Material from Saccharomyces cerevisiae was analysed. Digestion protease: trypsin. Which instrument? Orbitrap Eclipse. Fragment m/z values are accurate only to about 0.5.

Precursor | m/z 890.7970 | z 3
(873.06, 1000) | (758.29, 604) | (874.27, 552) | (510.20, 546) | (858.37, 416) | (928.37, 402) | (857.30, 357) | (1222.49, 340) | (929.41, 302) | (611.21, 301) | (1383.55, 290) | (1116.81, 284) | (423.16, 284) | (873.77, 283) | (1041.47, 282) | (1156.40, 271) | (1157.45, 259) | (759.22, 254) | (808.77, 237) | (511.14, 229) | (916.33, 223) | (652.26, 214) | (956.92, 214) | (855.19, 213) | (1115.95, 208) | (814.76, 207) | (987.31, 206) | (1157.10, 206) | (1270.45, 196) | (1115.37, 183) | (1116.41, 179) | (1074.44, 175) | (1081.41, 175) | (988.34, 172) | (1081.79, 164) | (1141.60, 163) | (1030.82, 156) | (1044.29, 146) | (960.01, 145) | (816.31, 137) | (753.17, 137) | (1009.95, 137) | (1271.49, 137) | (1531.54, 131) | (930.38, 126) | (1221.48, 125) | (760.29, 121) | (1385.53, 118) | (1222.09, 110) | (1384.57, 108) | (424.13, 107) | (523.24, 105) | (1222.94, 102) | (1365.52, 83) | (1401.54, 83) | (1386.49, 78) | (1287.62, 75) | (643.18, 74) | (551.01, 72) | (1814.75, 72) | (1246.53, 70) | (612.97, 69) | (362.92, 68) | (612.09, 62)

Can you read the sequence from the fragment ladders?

The neutral mass is 2669.369 Da for the 3+ precursor at m/z 890.7970.

y-ion series, C-terminus onward, starting at 19.018 (water plus a proton):
y 423.16: +404.14 = residues not identified by this step
y 510.20: +87.04 = S
y 611.21: +101.01 = T
y 758.29: +147.08 = F
y 857.30: +99.01 = V
y 928.37: +71.07 = A
y 1041.47: +113.10 = L/I
y 1287.62: +246.15 = a gap that may be D + M, or F + V, or M(+15.99) + V (this step gives no order)
Remaining mass between the last y ion and MH+: 1382.76 = residues not identified by this step

Reading from the N-terminal end, the b series starts at a proton (1.007):
b 523.24: +522.23 = residues not identified by this step
b 652.26: +129.02 = E
b 753.17: +100.91 = T
b 916.33: +163.16 = Y
b 987.31: +70.98 = A
b 1044.29: +56.98 = G
b 1270.45: +226.16 = a gap that may be E + P, or L/I + L/I (this step gives no order)
b 1383.55: +113.10 = L/I

These singly charged ions give only part of the sequence: (522.23 Da)ETYAG(226.16 Da)L(246.15 Da)LAVFTS(404.14 Da). L = Leu or Ile.

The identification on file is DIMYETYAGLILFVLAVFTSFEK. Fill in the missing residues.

- DIMY: calculated 522.215, observed 522.23
- LI: calculated 226.168, observed 226.16
- FV: calculated 246.137, observed 246.15
- FEK: calculated 404.206, observed 404.14
The whole peptide comes to 2669.370 Da, against 2669.369 measured.

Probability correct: 99%
Fragment annotation:
423.16	y3
510.20	y4
611.21	y5
758.29	y6
857.30	y7
928.37	y8
1041.47	y9
1287.62	y11
960.01	y17²⁺
1009.95	y18²⁺
1074.44	y19²⁺
1156.40	y20²⁺
1221.48	y21²⁺
523.24	b4
652.26	b5
753.17	b6
916.33	b7
987.31	b8
1044.29	b9
1270.45	b11
1383.55	b12
956.92	b17²⁺
1030.82	b18²⁺
1081.41	b19²⁺
424.13	y3 13C
511.14	y4 13C
612.09	y5 13C
759.22	y6 13C
929.41	y8 13C
1271.49	b11 13C
1384.57	b12 13C